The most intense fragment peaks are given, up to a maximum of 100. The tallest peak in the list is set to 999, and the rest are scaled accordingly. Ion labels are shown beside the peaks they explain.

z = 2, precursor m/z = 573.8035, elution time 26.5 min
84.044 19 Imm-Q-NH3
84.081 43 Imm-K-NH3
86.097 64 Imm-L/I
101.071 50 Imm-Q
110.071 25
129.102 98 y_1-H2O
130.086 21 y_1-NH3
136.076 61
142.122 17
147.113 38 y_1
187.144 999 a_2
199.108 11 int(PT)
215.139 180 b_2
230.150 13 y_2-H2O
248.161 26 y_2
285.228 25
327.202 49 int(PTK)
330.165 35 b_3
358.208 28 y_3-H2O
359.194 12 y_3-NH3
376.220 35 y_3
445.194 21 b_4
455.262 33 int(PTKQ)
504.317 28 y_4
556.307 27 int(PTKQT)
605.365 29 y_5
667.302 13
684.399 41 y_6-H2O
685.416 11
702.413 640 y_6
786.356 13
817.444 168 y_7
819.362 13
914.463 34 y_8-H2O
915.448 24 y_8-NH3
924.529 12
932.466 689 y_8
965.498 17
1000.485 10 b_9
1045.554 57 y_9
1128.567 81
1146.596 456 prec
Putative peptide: TIDDPTKQTK
ID confidence: secure
Modifications: none | Chemical formula: C48H83N13O19 | Monoisotopic mass: 1145.5928 Da | Share of listed intensity explained: 93% | Organism: Homo sapiens | Observed mass: 1145.592 Da | Residues whose order the peaks leave open: none

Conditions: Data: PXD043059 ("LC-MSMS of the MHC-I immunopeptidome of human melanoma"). The biological material was derived from Homo sapiens. Experimental condition: extract: MHC class I immunoprecipitated peptides. Take into account that no protease digestion was applied to these peptides. Spectra were acquired on orbitrap.